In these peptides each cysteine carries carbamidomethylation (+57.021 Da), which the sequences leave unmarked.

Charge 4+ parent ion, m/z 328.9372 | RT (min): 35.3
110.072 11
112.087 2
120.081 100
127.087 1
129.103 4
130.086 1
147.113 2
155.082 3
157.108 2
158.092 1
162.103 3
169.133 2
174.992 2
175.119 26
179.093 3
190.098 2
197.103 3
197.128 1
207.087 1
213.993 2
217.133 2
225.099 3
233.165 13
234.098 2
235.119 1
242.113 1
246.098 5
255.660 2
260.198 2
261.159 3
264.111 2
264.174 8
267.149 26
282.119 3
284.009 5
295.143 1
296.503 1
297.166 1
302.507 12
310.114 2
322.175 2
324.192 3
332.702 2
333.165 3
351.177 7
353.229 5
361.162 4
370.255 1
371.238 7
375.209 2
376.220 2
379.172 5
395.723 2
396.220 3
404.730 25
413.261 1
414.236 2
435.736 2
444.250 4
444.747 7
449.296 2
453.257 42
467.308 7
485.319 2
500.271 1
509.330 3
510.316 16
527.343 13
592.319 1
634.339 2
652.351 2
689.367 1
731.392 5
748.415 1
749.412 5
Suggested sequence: IFFPGSHPVRGV 90%
PTMs: none | Chemical formula: C63H93N17O14 | Precursor error: +8.3 ppm | From protein: Histone-lysine N-methyltransferase SMYD3 (SMYD3, Q9H7B4) | Species: Homo sapiens | Stretches of unproven order: I1-F3, P8-V12
What each peak is: [(120.08, "Imm-F"), (453.26, "y9^2+"), (404.73, "y8^2+"), (233.17, "a2"), (302.51, "y9^3+"), (110.07, "Imm-H"), (264.17, "y5^2+"), (444.75, "y9-NH3^2+"), (444.25, "y9-H2O^2+"), (225.10, "internal-SH"), (396.22, "y8-NH3^2+"), (155.08, "internal-PG"), (324.19, "y6-NH3^2+"), (376.22, "y7^2+"), (332.70, "y6^2+"), (112.09, "Imm-R-NH3"), (255.66, "y5-NH3^2+"), (395.72, "y8-H2O^2+"), (413.26, "y4-NH3"), (127.09, "internal-PG-CO")]

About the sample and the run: The material is from Homo sapiens. Fragmented by HCD.